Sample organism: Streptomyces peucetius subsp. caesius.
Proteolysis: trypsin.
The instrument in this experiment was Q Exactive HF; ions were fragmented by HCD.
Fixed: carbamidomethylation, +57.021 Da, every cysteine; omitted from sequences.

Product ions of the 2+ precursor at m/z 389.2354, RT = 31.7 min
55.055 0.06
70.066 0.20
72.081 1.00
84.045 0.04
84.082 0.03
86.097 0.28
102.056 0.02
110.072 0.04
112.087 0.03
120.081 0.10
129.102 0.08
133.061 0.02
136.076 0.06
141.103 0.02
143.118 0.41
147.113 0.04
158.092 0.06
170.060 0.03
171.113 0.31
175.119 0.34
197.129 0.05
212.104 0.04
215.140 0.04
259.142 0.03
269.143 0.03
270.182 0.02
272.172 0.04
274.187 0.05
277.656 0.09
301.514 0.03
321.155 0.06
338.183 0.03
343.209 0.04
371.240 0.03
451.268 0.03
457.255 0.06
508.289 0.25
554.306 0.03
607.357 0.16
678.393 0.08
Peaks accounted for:
y1 175.119
y2 338.183
y3 451.268
y4 508.289
y5 607.357
y6 678.393
b2 171.113
b3 270.182
y1-17 158.092
y2-17 321.155
a2 143.118
immonium V 72.081
immonium L/I 86.097
immonium R-17 112.087
immonium Y 136.076
Candidate sequences:
* VAVGLYR 99%
Modified residues: none
Chemical formula: C36H60N10O9
Mass error: +2.3 ppm
Intensity explained: 72%
Bonds covered: 6 of 6
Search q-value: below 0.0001
Protein match: Aminopeptidase N (pepN, A0ABY6I5E3)
Protein positions: 492-498
Organism: Streptomyces peucetius
Observed mass: 776.456 Da
Stretches of unproven order: none